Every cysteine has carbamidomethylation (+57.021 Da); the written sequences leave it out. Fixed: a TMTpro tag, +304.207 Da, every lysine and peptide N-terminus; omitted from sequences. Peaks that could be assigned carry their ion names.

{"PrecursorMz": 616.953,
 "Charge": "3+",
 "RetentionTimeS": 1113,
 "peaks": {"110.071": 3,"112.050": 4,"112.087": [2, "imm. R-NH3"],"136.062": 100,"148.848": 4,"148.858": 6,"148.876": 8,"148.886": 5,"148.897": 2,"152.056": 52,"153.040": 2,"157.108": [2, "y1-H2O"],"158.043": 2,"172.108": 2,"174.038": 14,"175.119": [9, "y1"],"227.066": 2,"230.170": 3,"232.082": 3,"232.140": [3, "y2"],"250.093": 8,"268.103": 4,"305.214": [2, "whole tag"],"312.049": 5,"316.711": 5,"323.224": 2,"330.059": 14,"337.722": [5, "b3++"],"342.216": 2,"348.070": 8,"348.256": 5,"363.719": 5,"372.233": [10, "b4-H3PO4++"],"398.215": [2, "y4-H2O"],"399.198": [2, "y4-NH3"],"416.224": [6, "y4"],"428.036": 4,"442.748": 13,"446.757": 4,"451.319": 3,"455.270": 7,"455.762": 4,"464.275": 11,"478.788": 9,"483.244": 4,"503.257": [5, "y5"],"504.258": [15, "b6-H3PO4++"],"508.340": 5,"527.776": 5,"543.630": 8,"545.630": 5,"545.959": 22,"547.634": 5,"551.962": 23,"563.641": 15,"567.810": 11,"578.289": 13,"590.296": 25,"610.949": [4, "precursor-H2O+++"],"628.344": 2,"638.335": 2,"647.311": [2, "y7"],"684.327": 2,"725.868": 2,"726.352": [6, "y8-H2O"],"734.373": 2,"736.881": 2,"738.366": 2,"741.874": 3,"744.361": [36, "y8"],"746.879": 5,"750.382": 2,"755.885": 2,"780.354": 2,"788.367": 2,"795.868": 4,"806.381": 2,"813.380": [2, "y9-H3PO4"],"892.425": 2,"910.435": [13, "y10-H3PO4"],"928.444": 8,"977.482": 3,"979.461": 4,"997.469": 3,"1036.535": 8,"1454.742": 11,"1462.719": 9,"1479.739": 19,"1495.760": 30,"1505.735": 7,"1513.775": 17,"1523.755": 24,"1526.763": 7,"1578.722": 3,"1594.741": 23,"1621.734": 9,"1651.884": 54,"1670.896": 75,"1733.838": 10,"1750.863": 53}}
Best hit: GRRS(ph)PS(ph)PGSSPSGR, probability 90%
Bonds covered: 7 of 13
Protein: Mitogen-activated protein kinase kinase kinase 1 (Map3k1, P53349)
Species: Mus musculus

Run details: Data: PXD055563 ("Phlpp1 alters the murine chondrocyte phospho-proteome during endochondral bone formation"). Origin (species): Mus musculus. Sample conditions: material: chondrocytes; extract: phosphopeptide enriched (Fe-NTA); fraction: 08. Digested with trypsin. Acquisition instrument: Orbitrap Fusion Lumos.